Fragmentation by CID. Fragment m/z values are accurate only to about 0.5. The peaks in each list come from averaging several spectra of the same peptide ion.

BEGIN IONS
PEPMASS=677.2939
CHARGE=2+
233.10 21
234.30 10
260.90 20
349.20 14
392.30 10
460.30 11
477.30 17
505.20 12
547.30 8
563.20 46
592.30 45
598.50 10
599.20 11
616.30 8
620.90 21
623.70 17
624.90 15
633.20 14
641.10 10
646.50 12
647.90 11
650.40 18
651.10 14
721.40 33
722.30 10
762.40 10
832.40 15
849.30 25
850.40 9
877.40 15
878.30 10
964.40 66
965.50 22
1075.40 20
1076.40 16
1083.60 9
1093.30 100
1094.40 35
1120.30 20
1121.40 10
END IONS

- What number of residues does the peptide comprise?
  It contains 11 residues.

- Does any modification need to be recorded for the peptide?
  Nope.

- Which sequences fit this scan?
  LFEDQEDQDSK
Reliability: confident, 99%
Other contenders: n/a

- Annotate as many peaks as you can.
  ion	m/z
y9	1093.30
y8	964.40
y5	592.30
y9 M+1	1094.40
y6	721.40
y7	849.30
y8 M+1	965.50
y10^2	620.90
a2	233.10
b9	1120.30
y9-H2O	1075.40
y4	477.30
y9-H2O M+1	1076.40
b7	877.40
y7-NH3	832.40
b5	633.20
y3	349.20
b4	505.20
b9 M+1	1121.40
b7 M+1	878.30
y6 M+1	722.30
b6	762.40
y7 M+1	850.40
y9^2	547.30
b5-NH3	616.30

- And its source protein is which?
  Protein phosphatase PP2A regulatory subunit B (pab1, Q12702), residues 267 to 277.

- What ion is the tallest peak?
  m/z 1093.30 is assigned as y9, that is, the last 9 residues (EDQEDQDSK), charge 1+.